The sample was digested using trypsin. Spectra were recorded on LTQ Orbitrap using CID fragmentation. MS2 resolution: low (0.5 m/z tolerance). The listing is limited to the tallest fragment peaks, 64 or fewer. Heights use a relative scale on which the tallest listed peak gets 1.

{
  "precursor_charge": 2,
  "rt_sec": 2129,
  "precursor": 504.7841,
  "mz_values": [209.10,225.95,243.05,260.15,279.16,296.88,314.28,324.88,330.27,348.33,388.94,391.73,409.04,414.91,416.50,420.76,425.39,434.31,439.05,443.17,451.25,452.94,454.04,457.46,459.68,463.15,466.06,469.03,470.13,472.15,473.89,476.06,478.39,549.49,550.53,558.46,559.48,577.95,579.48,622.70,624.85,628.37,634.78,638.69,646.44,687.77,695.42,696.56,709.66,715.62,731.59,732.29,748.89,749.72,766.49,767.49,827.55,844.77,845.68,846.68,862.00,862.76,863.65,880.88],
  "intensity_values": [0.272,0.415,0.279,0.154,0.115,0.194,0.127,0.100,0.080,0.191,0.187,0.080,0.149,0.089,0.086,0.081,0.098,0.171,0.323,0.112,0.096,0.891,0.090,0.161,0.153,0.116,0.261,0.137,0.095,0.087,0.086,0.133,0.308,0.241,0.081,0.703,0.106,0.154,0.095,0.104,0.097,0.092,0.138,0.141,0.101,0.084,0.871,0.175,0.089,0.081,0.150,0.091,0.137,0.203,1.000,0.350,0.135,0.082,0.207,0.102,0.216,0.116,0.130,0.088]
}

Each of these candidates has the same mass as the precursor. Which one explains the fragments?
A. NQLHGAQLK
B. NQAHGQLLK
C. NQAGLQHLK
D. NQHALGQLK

B - NQAHGQLLK. Per candidate, the matched b and y ions number 7 for A, 11 for B, 9 for C and 8 for D.

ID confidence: firm
Ions assigned:
260.15  y2 +LK
558.46  y5 +GQL
695.42  y6 +H
348.33  y6^2
766.49  y7 +A
243.05  b2 +NQ
314.28  b3 +A
451.25  b4 +H
732.29  b7-NH3
225.95  b2-NH3 or b4^2
559.48  y5 13C
696.56  y6 13C
767.49  y7 13C